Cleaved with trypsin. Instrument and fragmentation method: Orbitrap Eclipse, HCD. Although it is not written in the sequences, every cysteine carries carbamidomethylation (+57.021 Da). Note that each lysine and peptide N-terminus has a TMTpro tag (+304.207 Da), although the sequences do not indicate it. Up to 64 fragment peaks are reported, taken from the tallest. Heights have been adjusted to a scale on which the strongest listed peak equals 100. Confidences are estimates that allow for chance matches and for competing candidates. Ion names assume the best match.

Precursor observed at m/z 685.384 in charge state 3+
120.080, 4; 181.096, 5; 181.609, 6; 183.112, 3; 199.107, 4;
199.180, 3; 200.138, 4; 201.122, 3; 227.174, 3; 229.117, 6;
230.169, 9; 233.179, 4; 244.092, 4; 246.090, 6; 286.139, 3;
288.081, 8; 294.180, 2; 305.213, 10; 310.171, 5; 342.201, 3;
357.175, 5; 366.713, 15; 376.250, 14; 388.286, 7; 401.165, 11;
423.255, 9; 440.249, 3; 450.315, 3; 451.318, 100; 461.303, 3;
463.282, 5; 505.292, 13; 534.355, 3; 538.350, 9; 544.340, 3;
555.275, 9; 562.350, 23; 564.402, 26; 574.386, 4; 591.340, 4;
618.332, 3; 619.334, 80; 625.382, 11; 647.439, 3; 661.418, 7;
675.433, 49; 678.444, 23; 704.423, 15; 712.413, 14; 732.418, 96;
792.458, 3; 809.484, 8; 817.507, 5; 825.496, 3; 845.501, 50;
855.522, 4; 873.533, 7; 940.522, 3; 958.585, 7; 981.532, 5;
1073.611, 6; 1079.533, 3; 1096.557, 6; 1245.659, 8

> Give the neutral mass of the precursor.
2053.130 Da, i.e. (m/z − 1.00728) × 3.

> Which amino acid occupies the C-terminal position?
Lysine, symbol K.

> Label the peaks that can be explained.
451.318 is y1+; 564.402 is y2+; 678.444 is y3+; 809.484 is y4+; 981.532 is y6+; 1096.557 is y7+; 376.250 is b1+; 505.292 is b2+; 619.334 is b3+; 732.418 is b4+; 845.501 is b5+; 958.585 is b6+; 1073.611 is b7+; 1245.659 is b9+; 661.418 is y3-NH3+; 792.458 is y4-NH3+; 1079.533 is y7-NH3+; 591.340 is a3+; 704.423 is a4+; 817.507 is a5+; 199.180 is int(LL-CO); 201.122 is int(LD-CO); 227.174 is int(LL); 229.117 is int(LD); 244.092 is int(EN); 246.090 is int(MN); 286.139 is int(LDG); 288.081 is int(DGD); 342.201 is int(LLD); 357.175 is int(ENL); 401.165 is int(LDGD); 305.213 is tag ion

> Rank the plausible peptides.
1) AENLLLDGDMNIK, 99%
Likely also present: ASVIPTLQDLSSSK (3+, m/z 685.40): 463.282 is b2+; 538.350 is y2+; 562.350 is b3+; 625.382 is y3+; 675.433 is b4+; 712.413 is y4+; 825.496 is y5+; 873.533 is b6+; 940.522 is y6+